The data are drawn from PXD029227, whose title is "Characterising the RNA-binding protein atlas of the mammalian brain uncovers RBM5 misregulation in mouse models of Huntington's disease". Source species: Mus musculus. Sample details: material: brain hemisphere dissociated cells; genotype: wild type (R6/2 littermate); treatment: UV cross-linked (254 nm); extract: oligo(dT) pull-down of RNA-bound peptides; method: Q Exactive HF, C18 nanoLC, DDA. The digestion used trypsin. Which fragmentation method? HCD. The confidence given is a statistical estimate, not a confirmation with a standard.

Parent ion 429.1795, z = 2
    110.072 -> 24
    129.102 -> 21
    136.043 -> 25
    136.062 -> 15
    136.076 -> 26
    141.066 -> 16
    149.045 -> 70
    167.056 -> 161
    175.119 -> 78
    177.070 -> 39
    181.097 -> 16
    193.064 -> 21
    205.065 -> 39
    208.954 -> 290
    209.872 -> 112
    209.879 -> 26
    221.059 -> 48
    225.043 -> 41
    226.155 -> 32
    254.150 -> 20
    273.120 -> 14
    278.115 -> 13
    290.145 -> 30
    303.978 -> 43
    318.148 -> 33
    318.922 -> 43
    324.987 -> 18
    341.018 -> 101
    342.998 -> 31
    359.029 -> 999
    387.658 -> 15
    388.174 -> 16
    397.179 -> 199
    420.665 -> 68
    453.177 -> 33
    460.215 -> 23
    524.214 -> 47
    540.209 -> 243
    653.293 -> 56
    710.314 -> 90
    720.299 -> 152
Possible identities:
1. M[+15.9949]GLSM[+31.9898]DR	fairly high, 90%
PTMs: oxidation on M1 and dioxidation on M5
Calculated monoisotopic mass: 856.3419 Da
Mass error: +3.0 ppm
Bonds covered: 6 of 6
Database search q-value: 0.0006
Measured neutral mass: 856.344 Da
Order taken from the database: none
Marked peaks:
    110.072 -> 24 ?
    129.102 -> 21 ?
    136.043 -> 25 ?
    136.062 -> 15 ?
    136.076 -> 26 ?
    141.066 -> 16 b2-CH4SO
    149.045 -> 70 ?
    167.056 -> 161 ?
    175.119 -> 78 y1
    177.070 -> 39 a2
    181.097 -> 16 ?
    193.064 -> 21 ?
    205.065 -> 39 b2
    208.954 -> 290 ?
    209.872 -> 112 ?
    209.879 -> 26 ?
    221.059 -> 48 ?
    225.043 -> 41 ?
    226.155 -> 32 ?
    254.150 -> 20 b3-CH4SO
    273.120 -> 14 y2-NH3
    278.115 -> 13 ?
    290.145 -> 30 y2
    303.978 -> 43 ?
    318.148 -> 33 b3
    318.922 -> 43 ?
    324.987 -> 18 ?
    341.018 -> 101 ?
    342.998 -> 31 ?
    359.029 -> 999 ?
    387.658 -> 15 ?
    388.174 -> 16 ?
    397.179 -> 199 prec-CH4SO^2
    420.665 -> 68 prec-NH3^2
    453.177 -> 33 y3
    460.215 -> 23 ?
    524.214 -> 47 ?
    540.209 -> 243 y4
    653.293 -> 56 y5
    710.314 -> 90 y6
    720.299 -> 152 ?